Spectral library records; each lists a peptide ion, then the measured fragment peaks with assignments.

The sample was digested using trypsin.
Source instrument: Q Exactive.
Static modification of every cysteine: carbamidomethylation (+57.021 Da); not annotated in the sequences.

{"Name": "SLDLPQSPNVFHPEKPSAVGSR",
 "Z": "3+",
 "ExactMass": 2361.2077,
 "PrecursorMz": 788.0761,
 "peak_list": {"110.070": [178, "immonium H"],"115.087": 101,"120.080": [91, "immonium F"],"129.102": 92,"136.075": 39,"143.117": 103,"173.128": [765, "a2"],"175.119": [48, "y1"],"198.123": [39, "PQ-28 internal"],"201.123": [576, "b2"],"212.102": [116, "PN internal"],"226.119": [187, "PQ internal"],"229.117": [72, "LD internal"],"311.170": [109, "PNV internal"],"313.148": [136, "PQS internal"],"316.149": [1000, "b3"],"319.168": [33, "y3"],"398.200": [57, "SPNV internal"],"442.333": 51,"514.277": [44, "y10^2"],"517.267": 34,"595.302": 50,"654.328": 33,"673.363": [243, "y7"],"753.351": 36,"801.449": [145, "y8"],"846.419": [57, "y16-17^2"],"879.440": 41,"907.443": 49,"908.427": 37,"928.479": [53, "b17-18^2"],"929.475": 151,"930.487": [302, "y9"],"1027.551": [963, "y10"],"1164.609": [327, "y11"],"1311.680": [199, "y12"],"1621.828": [444, "y15"],"1708.867": [362, "y16"],"1933.977": [808, "y18"],"2340.978": 37}}
Assignment confidence: firm, 99%

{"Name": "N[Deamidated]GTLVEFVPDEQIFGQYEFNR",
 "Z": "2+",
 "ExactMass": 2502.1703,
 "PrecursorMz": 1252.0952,
 "peak_list": {"256.094": [19, "b3-18"],"269.135": 12,"274.105": [23, "b3"],"341.183": 31,"369.178": [40, "b4-18"],"376.188": [11, "VEF internal"],"386.600": 12,"386.628": 65,"387.189": [32, "b4"],"436.231": [14, "y3"],"441.233": 11,"458.262": [30, "a5"],"468.246": [18, "b5-18"],"470.189": [13, "PDEQ internal"],"486.258": [20, "b5"],"597.292": [21, "b6-18"],"615.300": [42, "b6"],"707.840": 12,"728.337": [16, "y5"],"744.358": [14, "b7-18"],"762.367": [74, "b7"],"913.417": [60, "y7"],"1060.485": [74, "y8"],"1175.943": 14,"1267.257": 14,"1301.622": [20, "y10"],"1396.933": 16,"1430.660": [110, "y11"],"1431.673": [127, "y11 M+1"],"1546.312": 18,"1546.504": 127,"1625.733": [41, "y13-17"],"1642.751": [1000, "y13"],"1741.807": [130, "y14"],"1743.843": 19,"1801.496": 23,"1888.875": [118, "y15"],"1999.912": [16, "y16-18"],"2017.909": [120, "y16"],"2272.172": 19}}
Assignment confidence: firm, 98%